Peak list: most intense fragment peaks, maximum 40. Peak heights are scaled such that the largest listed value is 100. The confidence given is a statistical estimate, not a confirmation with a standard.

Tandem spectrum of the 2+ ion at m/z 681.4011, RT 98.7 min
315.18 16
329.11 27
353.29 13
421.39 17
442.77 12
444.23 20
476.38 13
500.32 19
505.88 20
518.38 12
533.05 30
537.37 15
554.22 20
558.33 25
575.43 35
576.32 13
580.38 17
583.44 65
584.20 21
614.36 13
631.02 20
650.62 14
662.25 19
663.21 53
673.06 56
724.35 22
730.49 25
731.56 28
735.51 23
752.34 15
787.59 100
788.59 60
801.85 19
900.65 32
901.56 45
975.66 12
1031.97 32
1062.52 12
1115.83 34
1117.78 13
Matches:
1. FVSQIGFPVIVR (0.99)
Elemental formula: C66H104N16O15
Mass error: +0.7 ppm
Intensity explained: 41%
Bonds covered: 6 of 11
From protein: Carbamoyl phosphate synthase pyrimidine-specific large chain (pyrAB, P25994)
Taxon: Bacillus subtilis
Residues the ladder does not order: F1-V2, S3-Q4, P8-V9, I10-R12
Assignments:
  583.44 y5
  730.49 y6
  787.59 y7
  900.65 y8
  1115.83 y10
  575.43 b5
  975.66 b9
  444.23 b4-H2O
  558.33 b5-NH3
  614.36 b6-H2O
  576.32 b5 isotope
  788.59 y7 isotope

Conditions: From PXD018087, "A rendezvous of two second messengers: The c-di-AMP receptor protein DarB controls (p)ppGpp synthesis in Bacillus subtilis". Sample source (organism): Bacillus subtilis subsp. subtilis str. 168. Conditions of this sample: strain: 168; material: affinity pull-down eluate; extract: SDS-PAGE gel band, in-gel trypsin digest. Proteolysis: trypsin. Fragmented by CID. Fragments were measured at unit resolution, so match them within 0.5 m/z.